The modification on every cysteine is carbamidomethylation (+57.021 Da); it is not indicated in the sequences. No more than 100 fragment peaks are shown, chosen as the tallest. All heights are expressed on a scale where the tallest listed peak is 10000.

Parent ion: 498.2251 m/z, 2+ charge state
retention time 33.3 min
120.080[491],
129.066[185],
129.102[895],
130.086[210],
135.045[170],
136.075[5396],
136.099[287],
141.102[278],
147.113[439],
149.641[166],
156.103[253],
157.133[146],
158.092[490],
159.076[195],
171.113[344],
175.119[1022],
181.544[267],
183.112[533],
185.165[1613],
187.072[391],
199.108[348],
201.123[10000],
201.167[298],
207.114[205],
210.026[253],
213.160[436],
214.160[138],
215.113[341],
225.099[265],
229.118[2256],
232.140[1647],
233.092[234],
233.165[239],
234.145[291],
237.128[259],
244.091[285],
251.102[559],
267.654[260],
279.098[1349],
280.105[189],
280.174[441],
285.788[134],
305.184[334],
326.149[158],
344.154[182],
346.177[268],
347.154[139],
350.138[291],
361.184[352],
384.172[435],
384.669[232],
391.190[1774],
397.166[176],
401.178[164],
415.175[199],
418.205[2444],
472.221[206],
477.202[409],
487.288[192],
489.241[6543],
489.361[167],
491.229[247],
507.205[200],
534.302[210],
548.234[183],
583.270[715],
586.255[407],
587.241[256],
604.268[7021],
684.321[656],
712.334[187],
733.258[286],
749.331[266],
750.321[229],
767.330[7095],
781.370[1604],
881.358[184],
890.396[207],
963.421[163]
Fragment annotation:
175.119,y1 +R
232.140,y2 +G
361.184,y3 +E
418.205,y4 +G
489.241,y5 +A
604.268,y6 +D
767.330,y7 +Y
384.172,y7++
229.118,b2 +DL
507.205,b4 +YD
158.092,y1-NH3
215.113,y2-NH3
344.154,y3-NH3
401.178,y4-NH3
586.255,y6-H2O
587.241,y6-NH3
201.123,a2
129.066,internal AG
159.076,internal DA-CO
187.072,internal DA
244.091,internal DAG
251.102,internal YD-CO
279.098,internal YD
136.075,Imm-Y
Candidate sequences:
* DLYDAGEGR	secure, 99%
Molecular formula: C41H62N12O17; Theoretical neutral mass: 994.4356 Da; Share of listed intensity explained: 71%; Bonds covered: 7 of 8; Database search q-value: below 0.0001; From protein: Annexin A13 (ANXA13, P27216); Residues the ladder does not order: D1-L2

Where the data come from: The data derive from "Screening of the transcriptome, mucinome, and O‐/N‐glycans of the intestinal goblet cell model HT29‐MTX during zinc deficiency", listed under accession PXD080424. Sample species: Homo sapiens. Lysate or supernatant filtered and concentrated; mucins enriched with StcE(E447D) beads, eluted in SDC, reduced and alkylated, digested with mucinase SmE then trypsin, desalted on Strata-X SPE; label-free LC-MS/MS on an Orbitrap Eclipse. The protease used was trypsin. Fragment spectra were generated by HCD and measured on Orbitrap Eclipse.